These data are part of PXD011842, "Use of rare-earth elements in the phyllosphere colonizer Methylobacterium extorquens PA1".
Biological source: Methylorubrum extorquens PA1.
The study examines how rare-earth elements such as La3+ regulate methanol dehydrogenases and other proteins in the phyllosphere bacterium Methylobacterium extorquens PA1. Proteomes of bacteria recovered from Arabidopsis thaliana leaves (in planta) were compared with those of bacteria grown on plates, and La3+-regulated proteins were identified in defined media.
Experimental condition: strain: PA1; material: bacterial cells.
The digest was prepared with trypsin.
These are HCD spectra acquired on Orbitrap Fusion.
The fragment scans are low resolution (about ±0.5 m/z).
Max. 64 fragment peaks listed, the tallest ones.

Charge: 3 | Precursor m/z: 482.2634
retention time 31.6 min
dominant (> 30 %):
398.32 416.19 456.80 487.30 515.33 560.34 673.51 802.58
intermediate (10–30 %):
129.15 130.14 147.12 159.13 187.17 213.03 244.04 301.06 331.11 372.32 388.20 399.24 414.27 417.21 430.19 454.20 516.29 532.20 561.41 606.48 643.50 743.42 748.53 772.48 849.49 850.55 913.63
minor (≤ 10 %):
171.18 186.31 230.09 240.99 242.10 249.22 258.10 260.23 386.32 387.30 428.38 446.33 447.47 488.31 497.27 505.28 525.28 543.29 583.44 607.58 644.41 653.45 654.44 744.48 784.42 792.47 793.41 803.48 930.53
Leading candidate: RATSVQEINDAIK
Reliability: confident
Alternative assignments: nothing close
Mods: none
Chemical formula: C60H105N19O22
Share of listed intensity explained: 57%
Protein: Glyceraldehyde-3-phosphate dehydrogenase (gapA, A0A1P8QU99)
Organism: Methylorubrum extorquens
Order not shown by the fragments: R1-S4
Interpreted peaks: 147.12 y1, 260.23 y2, 331.11 y3, 446.33 y4, 560.34 y5, 673.51 y6, 802.58 y7, 930.53 y8, 416.19 b4, 258.10 b5++, 643.50 b6, 772.48 b7, 428.38 y4-H2O, 543.29 y5-NH3, 456.80 y8-H2O++, 398.32 b4-H2O, 497.27 b5-H2O, 487.30 a5, 129.15 a1 or y1-H2O, 515.33 b5 or y9++, 417.21 b4 isotope, 561.41 y5 isotope, 644.41 b6 isotope, 803.48 y7 isotope